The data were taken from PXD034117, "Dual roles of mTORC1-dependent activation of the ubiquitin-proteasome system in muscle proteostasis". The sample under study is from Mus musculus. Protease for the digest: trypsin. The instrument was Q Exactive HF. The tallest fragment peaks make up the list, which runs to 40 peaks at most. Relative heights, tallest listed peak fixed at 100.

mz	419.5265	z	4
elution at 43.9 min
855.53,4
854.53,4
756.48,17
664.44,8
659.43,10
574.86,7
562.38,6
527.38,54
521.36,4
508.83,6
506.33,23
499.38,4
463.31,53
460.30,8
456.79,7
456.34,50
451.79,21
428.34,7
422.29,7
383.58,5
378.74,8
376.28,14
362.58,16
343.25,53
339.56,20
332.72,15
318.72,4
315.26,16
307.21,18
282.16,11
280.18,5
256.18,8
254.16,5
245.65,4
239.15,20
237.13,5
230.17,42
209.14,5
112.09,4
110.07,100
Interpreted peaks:
110.07,H immonium
112.09,R-NH3 immonium
209.14,int(HV-CO)
230.17,intact tag
237.13,int(HV)
254.16,int(RP)
256.18,int(VR)
307.21,b6 3+
315.26,a1
332.72,b4 2+
339.56,b7 3+
343.25,b1
376.28,y1
378.74,y5 2+
383.58,y8 3+
428.34,a2
451.79,b6-NH3 2+
456.34,b2
456.79,y6 2+
460.30,b6 2+
463.31,y2
499.38,a3
506.33,y7 2+
508.83,b7 2+
527.38,b3
562.38,y3
574.86,y8 2+
659.43,y4
664.44,b4
756.48,y5
Putative peptide: (+229.16)-LLAHVRPPVSK(+229.16)
Match confidence: very strong
PTMs: a TMT 6/10/11-plex tag on the N-terminus and a TMT 6/10/11-plex tag on K11; Elemental formula: C72[13C]8H137N19[15N]2O17; Error: +3.5 ppm; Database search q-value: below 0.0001; Precursor neutral mass: 1674.077 Da